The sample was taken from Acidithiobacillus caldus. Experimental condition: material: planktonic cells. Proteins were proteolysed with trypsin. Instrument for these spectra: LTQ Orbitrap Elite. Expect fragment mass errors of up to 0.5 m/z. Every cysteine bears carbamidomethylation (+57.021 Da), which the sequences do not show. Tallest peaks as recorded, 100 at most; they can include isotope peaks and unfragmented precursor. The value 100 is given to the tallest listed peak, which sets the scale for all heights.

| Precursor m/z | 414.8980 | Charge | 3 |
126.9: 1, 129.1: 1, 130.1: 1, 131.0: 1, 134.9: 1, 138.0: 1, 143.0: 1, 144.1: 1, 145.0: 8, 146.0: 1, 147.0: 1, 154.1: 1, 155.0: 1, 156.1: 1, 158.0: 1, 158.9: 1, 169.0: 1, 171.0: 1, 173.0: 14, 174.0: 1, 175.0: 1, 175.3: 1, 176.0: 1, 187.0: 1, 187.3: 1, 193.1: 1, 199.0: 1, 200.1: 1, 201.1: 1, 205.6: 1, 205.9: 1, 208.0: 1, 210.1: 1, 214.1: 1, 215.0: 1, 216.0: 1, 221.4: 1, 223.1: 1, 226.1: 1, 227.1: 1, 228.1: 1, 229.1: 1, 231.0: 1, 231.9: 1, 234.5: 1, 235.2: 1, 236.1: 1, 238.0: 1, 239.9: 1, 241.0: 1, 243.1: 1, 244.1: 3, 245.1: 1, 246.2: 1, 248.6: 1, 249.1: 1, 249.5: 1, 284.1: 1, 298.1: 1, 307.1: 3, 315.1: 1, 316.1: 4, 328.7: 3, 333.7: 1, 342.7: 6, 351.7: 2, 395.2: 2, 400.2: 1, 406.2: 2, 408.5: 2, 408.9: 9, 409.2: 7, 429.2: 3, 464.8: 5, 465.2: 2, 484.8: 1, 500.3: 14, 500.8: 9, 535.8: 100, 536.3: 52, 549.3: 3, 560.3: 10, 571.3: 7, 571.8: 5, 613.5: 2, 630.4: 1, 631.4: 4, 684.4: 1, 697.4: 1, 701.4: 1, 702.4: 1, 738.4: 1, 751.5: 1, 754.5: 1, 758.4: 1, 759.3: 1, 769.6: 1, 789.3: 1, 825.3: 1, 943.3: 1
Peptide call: TAAAAVTEQPRK
Confidence: near certain
Other possibilities: -
Mods: none | Elemental formula: C52H91N17O18 | Theoretical neutral mass: 1241.6728 Da | Matched intensity: 54% | Backbone bonds with an ion: 5 of 11 | Source protein: Uncharacterized protein (BAE27_06965, A0A1E7YNC0) | Position in protein: 14-25 | Precursor neutral mass: 1241.672 Da
Fragment annotation: 429.2 y(7)^2; 464.8 y(8)^2; 500.3 y(9)^2; 535.8 y(10)^2; 571.3 y(11)^2; 173.0 b(2); 244.1 b(3); 145.0 a(2); 408.9 prec-18^3